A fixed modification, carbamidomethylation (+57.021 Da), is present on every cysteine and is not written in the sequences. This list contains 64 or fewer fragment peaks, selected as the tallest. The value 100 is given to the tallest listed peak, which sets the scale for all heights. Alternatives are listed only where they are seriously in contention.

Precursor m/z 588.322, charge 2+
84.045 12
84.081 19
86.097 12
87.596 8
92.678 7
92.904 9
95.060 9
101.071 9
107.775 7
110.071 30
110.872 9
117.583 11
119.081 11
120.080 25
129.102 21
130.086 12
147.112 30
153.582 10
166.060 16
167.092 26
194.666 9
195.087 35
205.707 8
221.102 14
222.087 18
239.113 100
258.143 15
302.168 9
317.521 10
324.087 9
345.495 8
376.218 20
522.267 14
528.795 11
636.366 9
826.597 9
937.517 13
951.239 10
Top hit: THTSLLFTQK
ID confidence: probable
Calculated monoisotopic mass: 1174.6346 Da; Share of listed intensity explained: 61%; Backbone bonds with an ion: 4 of 9; From protein: Shikimate kinase (NITMOv2_3438, A0A0K2GFU0); Residues: 37-46; Observed mass: 1174.629 Da
Fragment assignments:
mz,ion
84.045,imm. Q-NH3
84.081,imm. K-NH3
86.097,imm. L/I
101.071,imm. Q
110.071,imm. H
120.080,imm. F
129.102,y1-H2O
130.086,y1-NH3
147.112,y1
221.102,b2-H2O
239.113,b2
258.143,y2-NH3
302.168,internal TSL
376.218,y3
522.267,b5-H2O
528.795,y9-H2O++
636.366,y5
937.517,y8

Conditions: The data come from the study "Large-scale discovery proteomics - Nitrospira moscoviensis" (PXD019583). The sample under study is from Nitrospira moscoviensis. Sample details: run type: fraction series; strain: M-1; genome: NZ_CP011801.1; material: cells; medium: NOB mineral salts medium with nitrite; setting: membrane bioreactor, steady state; extract: soluble protein fraction, high pH reversed-phase fractionated; fraction: high pH fraction 6. Proteins were subjected to digestion with trypsin. Instrument | Q Exactive.